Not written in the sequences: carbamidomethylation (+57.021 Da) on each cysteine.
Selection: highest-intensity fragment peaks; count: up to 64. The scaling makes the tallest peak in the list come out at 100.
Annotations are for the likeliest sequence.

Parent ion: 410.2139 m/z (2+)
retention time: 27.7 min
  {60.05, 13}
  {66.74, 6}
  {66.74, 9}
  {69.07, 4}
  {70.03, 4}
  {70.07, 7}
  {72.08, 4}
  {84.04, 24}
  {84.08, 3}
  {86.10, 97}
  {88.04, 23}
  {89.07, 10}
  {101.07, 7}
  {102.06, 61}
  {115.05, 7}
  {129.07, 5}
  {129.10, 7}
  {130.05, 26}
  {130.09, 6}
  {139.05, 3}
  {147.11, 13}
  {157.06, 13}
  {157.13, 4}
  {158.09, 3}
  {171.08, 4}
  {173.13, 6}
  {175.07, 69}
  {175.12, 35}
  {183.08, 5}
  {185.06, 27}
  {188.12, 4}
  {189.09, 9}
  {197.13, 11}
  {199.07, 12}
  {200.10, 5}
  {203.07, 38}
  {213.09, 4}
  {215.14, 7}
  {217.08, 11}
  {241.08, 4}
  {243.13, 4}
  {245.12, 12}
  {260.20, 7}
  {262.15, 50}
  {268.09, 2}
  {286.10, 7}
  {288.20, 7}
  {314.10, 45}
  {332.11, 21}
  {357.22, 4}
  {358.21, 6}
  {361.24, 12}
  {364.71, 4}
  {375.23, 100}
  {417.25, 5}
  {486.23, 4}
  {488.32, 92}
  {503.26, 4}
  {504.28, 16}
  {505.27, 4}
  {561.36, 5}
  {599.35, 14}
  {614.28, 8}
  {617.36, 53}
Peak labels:
- 60.05: immonium S
- 84.04: immonium E-18
- 86.10: immonium L/I
- 88.04: a1
- 102.06: immonium E
- 158.09: y1-17
- 175.07: a2
- 175.12: y1
- 185.06: b2-18
- 189.09: int SE-28
- 199.07: int SE-18
- 203.07: b2
- 215.14: int EI-28
- 217.08: int SE
- 243.13: int EI
- 245.12: y2-17
- 262.15: y2
- 314.10: b3-18
- 332.11: b3
- 357.22: y3-18
- 358.21: y3-17
- 375.23: y3
- 488.32: y4
- 599.35: y5-18
- 617.36: y5
Likeliest peptide: DSEILSR
Estimated probability: 0.99
Theoretical neutral mass: 818.4134 Da | Mass error: -0.2 ppm | Explained intensity: 76% | Bonds covered: 5 of 6 | Precursor neutral mass: 818.413 Da

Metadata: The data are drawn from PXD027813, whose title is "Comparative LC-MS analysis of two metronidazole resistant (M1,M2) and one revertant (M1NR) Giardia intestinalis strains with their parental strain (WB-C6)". The sample material stems from Giardia lamblia ATCC 50803. Conditions of this sample: material: trophozoite cells; medium: TYI-S-33; strain: WB-C6; genotype: parental, metronidazole sensitive. The digest was prepared with trypsin. Instrument: Q Exactive Plus; fragmentation: HCD.